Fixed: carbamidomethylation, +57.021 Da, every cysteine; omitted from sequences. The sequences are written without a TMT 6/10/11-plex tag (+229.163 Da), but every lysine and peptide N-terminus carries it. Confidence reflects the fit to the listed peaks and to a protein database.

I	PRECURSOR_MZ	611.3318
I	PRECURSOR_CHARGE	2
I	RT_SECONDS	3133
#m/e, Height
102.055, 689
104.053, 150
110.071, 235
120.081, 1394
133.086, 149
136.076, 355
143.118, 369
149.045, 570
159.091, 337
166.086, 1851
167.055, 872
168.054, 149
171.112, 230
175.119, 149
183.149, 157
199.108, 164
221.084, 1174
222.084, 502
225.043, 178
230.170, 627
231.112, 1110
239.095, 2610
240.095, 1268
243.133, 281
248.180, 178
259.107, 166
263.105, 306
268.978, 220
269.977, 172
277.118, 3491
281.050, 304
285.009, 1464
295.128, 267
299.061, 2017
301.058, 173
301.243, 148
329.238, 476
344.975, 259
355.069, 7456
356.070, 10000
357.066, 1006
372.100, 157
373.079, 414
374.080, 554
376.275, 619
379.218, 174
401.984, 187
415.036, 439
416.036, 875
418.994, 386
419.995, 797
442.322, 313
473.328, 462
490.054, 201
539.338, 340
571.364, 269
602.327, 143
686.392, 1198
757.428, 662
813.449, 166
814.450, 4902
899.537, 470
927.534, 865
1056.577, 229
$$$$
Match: VLEDAGIEF (confidence 0.99)
Formula: C53[13C]4H89N10[15N]O18
Mass error: -0.1 ppm
Share of listed intensity explained: 31%
Bonds covered: 8 of 8
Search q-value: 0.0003
Observed mass: 1220.649 Da
Order not shown by the fragments: none
Interpreted peaks: {"102.06": "Imm-E", "120.08": "Imm-F", "166.09": "y1", "230.17": "tag ion", "277.12": "y2-H2O", "295.13": "y2", "301.24": "a1", "329.24": "b1", "442.32": "b2", "571.36": "b3", "602.33": "prec-H2O 2+", "686.39": "b4", "757.43": "b5", "814.45": "b6", "899.54": "a7", "927.53": "b7", "1056.58": "b8"}

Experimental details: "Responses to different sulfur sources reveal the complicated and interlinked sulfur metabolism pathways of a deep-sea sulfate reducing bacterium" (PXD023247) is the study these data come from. Sample organism: Oceanidesulfovibrio marinus. Conditions of this sample: run type: fraction series; strain: CS1; material: cells. Protease: trypsin. Mass spectrometer Q Exactive Plus, fragmentation HCD.